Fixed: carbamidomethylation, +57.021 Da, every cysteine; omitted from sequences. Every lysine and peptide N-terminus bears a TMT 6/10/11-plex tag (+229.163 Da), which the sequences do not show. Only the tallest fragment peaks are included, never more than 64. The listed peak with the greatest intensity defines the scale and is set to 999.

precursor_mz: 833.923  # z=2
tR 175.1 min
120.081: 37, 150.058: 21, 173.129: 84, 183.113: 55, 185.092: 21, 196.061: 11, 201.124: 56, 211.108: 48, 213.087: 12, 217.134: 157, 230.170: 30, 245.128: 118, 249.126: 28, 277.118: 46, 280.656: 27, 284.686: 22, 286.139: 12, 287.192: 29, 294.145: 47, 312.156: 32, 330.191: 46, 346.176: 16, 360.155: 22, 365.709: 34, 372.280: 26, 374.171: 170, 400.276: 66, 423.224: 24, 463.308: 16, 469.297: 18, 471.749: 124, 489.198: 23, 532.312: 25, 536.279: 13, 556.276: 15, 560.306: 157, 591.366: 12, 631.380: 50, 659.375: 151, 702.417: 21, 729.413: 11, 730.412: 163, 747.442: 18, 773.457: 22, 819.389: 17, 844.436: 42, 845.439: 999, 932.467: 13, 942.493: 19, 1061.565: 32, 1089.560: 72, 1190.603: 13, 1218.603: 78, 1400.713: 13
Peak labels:
- 150.058: y1
- 249.126: y2
- 287.192: b1
- 400.276: b2
- 560.306: b3
- 659.375: b4
- 730.412: b5
- 845.439: b6
- 942.493: b7
- 1089.560: b8
- 1218.603: b9
- 1400.713: b11-H2O
- 372.280: a2
- 532.312: a3
- 631.380: a4
- 702.417: a5
- 1061.565: a8
- 1190.603: a9
- 173.129: internal-VT-CO
- 183.113: internal-VT-H2O
- 185.092: internal-DP-CO
- 201.124: internal-VT
- 213.087: internal-DP
- 217.134: internal-PF-CO
- 245.128: internal-PF
- 277.118: internal-FE
- 286.139: internal-VAD
- 360.155: internal-DPF
- 374.171: internal-PFE
- 489.198: internal-DPFE
- 120.081: immonium F
- 230.170: cleaved tag
Proposed peptide: GICVADPFEVTVM (secure, 99%)
Modified residues: only the fixed ones
Chemical formula: C71[13C]4H120N15[15N]O22S2
Theoretical neutral mass: 1665.8309 Da
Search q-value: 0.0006
From protein: Complement C3 (C3, P01024)
Measured neutral mass: 1665.831 Da

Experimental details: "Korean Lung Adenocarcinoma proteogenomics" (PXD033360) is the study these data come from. Species sampled: Homo sapiens. The proteins had been digested by trypsin. Setup: Q Exactive, HCD.